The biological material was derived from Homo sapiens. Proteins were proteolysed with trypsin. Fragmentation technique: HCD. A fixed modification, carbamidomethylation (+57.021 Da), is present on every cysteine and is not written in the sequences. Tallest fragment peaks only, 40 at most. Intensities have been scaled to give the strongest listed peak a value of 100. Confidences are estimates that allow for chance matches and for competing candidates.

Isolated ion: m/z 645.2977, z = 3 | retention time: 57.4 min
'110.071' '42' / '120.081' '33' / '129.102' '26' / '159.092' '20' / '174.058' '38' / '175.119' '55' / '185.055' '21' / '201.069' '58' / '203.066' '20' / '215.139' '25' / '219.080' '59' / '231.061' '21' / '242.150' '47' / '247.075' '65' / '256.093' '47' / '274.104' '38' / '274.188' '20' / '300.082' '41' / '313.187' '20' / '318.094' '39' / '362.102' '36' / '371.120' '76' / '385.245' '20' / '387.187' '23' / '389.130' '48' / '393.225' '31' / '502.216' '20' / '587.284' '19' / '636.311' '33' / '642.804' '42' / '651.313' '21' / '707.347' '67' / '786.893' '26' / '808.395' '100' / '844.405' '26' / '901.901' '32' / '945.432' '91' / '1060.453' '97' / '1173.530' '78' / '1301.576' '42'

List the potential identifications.
MDDSALQLN[Deamidated]HTANEFAR
Certainty: 85%
Not ruled out: MDDSALQ[Deamidated]LNHTANEFAR, 10%

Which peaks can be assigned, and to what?
110.071 -> imm H | 120.081 -> imm F | 175.119 -> y1 | 185.055 -> internal DS-H2O | 203.066 -> internal DS | 219.080 -> a2 | 231.061 -> internal DD | 242.150 -> internal LQ | 247.075 -> b2 | 256.093 -> internal DSA-H2O | 274.104 -> internal DSA | 300.082 -> internal DDS-H2O | 313.187 -> internal ALQ | 318.094 -> internal DDS | 362.102 -> b3 | 387.187 -> internal DSAL | 389.130 -> internal DDSA | 393.225 -> y3 | 587.284 -> y10 2+ | 636.311 -> y5 | 642.804 -> y11-NH3 2+ | 651.313 -> y11 2+ | 707.347 -> y6 | 786.893 -> y14 2+ | 808.395 -> y7 | 844.405 -> y15 2+

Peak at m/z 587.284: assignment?
The ion at m/z 587.284 is y10 2+, corresponding to the last 10 residues (LNHTANEFAR), charge 2+.